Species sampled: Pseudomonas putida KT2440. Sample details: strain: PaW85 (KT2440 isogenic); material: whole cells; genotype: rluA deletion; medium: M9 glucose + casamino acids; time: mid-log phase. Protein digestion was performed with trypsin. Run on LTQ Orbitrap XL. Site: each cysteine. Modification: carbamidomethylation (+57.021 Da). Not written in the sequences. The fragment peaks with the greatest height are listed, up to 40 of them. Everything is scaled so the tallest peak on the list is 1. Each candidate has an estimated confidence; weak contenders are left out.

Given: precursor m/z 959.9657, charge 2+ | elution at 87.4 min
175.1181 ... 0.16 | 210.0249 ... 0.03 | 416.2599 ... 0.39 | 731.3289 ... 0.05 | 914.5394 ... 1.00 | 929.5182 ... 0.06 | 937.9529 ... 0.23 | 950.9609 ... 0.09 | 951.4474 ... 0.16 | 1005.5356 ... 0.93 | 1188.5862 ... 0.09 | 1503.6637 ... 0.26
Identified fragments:
175.1181: y_1
416.2599: y_4
731.3289: b_6
950.9609: precursor-H2O++
951.4474: precursor-NH3++
1503.6637: b_14
Top hit: TRTNEEGMAPLTSDAVAR [60%]; something unlisted [40%]
Neutral mass: 1917.917 Da